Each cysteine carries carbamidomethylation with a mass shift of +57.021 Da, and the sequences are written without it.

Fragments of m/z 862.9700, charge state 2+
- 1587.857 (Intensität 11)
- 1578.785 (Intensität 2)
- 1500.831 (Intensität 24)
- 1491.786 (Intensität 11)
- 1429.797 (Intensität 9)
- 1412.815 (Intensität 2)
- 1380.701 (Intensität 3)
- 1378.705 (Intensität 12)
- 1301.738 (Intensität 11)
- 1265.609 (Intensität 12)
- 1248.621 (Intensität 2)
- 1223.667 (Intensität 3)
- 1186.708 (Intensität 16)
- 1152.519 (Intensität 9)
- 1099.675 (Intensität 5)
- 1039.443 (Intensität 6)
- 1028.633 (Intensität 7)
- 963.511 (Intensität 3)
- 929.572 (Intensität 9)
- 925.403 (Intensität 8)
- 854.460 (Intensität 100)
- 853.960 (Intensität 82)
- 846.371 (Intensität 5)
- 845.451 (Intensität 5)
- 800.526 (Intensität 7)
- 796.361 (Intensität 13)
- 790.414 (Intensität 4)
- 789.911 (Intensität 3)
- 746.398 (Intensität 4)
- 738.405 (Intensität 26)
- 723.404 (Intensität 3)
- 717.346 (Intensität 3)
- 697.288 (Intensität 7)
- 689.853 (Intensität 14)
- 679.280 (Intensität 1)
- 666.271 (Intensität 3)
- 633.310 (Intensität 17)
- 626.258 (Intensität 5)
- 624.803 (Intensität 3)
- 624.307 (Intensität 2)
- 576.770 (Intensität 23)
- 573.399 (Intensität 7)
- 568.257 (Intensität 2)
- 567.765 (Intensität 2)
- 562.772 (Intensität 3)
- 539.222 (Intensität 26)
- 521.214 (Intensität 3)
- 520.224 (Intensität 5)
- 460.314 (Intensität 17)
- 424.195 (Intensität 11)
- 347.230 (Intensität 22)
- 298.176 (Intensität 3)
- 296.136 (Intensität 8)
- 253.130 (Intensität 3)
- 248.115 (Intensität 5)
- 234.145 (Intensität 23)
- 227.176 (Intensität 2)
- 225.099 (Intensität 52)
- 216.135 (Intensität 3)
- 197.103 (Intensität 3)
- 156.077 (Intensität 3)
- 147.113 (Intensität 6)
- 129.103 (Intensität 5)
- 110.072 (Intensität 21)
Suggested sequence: HSAQDSAVENLLLLSK - 99%
Modified residues: none; Chemical formula: C74H125N21O26; Calculated mass: 1723.9105 Da; Mass error: +8.7 ppm; Share of listed intensity explained: 89%; Organism: Homo sapiens; Observed mass: 1723.925 Da; Order not shown by the fragments: none
Matched peaks:
- 1587.857 (Intensität 11) (y15)
- 1578.785 (Intensität 2) (unknown)
- 1500.831 (Intensität 24) (y14)
- 1491.786 (Intensität 11) (b14)
- 1429.797 (Intensität 9) (y13)
- 1412.815 (Intensität 2) (unknown)
- 1380.701 (Intensität 3) (unknown)
- 1378.705 (Intensität 12) (b13)
- 1301.738 (Intensität 11) (y12)
- 1265.609 (Intensität 12) (b12)
- 1248.621 (Intensität 2) (unknown)
- 1223.667 (Intensität 3) (unknown)
- 1186.708 (Intensität 16) (y11)
- 1152.519 (Intensität 9) (unknown)
- 1099.675 (Intensität 5) (y10)
- 1039.443 (Intensität 6) (b10)
- 1028.633 (Intensität 7) (y9)
- 963.511 (Intensität 3) (unknown)
- 929.572 (Intensität 9) (y8)
- 925.403 (Intensität 8) (b9)
- 854.460 (Intensität 100) (precursor-H2O^2 iso1)
- 853.960 (Intensität 82) (precursor-H2O^2)
- 846.371 (Intensität 5) (unknown)
- 845.451 (Intensität 5) (unknown)
- 800.526 (Intensität 7) (y7)
- 796.361 (Intensität 13) (b8)
- 790.414 (Intensität 4) (b15^2 iso1)
- 789.911 (Intensität 3) (b15^2)
- 746.398 (Intensität 4) (b14^2)
- 738.405 (Intensität 26) (unknown)
- 723.404 (Intensität 3) (unknown)
- 717.346 (Intensität 3) (unknown)
- 697.288 (Intensität 7) (b7)
- 689.853 (Intensität 14) (b13^2)
- 679.280 (Intensität 1) (b7-H2O)
- 666.271 (Intensität 3) (unknown)
- 633.310 (Intensität 17) (b12^2)
- 626.258 (Intensität 5) (b6)
- 624.803 (Intensität 3) (b12-NH3^2)
- 624.307 (Intensität 2) (b12-H2O^2)
- 576.770 (Intensität 23) (b11^2)
- 573.399 (Intensität 7) (y5)
- 568.257 (Intensität 2) (b11-NH3^2)
- 567.765 (Intensität 2) (b11-H2O^2)
- 562.772 (Intensität 3) (unknown)
- 539.222 (Intensität 26) (b5)
- 521.214 (Intensität 3) (b5-H2O)
- 520.224 (Intensität 5) (b10^2)
- 460.314 (Intensität 17) (y4)
- 424.195 (Intensität 11) (b4)
- 347.230 (Intensität 22) (y3)
- 298.176 (Intensität 3) (unknown)
- 296.136 (Intensität 8) (b3)
- 253.130 (Intensität 3) (unknown)
- 248.115 (Intensität 5) (unknown)
- 234.145 (Intensität 23) (y2)
- 227.176 (Intensität 2) (LL internal)
- 225.099 (Intensität 52) (b2)
- 216.135 (Intensität 3) (y2-H2O)
- 197.103 (Intensität 3) (a2)
- 156.077 (Intensität 3) (unknown)
- 147.113 (Intensität 6) (y1)
- 129.103 (Intensität 5) (y1-H2O)
- 110.072 (Intensität 21) (imm. H)

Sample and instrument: Sample from Homo sapiens. The peptide ions were fragmented by HCD.